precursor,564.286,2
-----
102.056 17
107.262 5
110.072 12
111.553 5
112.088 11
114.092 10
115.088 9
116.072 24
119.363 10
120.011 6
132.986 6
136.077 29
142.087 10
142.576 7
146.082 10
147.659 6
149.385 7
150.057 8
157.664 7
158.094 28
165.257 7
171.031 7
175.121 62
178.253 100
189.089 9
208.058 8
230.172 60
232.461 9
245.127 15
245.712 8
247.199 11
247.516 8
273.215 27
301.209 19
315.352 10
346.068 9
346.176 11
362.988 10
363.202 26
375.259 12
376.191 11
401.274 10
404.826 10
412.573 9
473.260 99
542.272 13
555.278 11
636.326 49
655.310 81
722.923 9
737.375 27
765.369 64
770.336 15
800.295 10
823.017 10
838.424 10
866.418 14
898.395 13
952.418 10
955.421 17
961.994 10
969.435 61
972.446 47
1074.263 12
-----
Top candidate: [TMT6plex]-AGDYQ[Deamidated]TSR (99%)
Mods: a TMT 6/10/11-plex tag on the N-terminus and deamidation on Q5; Elemental formula: C44[13C]4H75N12[15N]O18; Theoretical neutral mass: 1126.5458 Da; Intensity explained: 52%; Bond coverage: 7 of 7; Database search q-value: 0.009; Protein match: Extracellular solute-binding protein family 5 (Dhaf_3016, B8FZX8); Residues: 436-443; Protein's organism: Desulfitobacterium hafniense; Observed mass: 1126.557 Da
Marked peaks: y1 175.121, y3 363.202, y5 655.310, y6 770.336, b1 301.209, b3 473.260, b4 636.326, b5 765.369, b6 866.418, y1-NH3 158.094, y2-NH3 245.127, y3-NH3 346.176, a1 273.215, a5 737.375, a6 838.424, precursor-H2O(2+) 555.278, TS internal 189.089, imm(R-NH3) 112.088, imm(Y) 136.077, intact tag 230.172

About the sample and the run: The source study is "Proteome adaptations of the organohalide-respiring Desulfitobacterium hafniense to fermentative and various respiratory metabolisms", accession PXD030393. The sample originates from Desulfitobacterium hafniense DCB-2. The sample: strain: DCB-2; material: cells; extract: OFF-Gel peptide fraction; fraction: 06. Digestion: trypsin. Instrument = Orbitrap Fusion Lumos; fragmentation = HCD.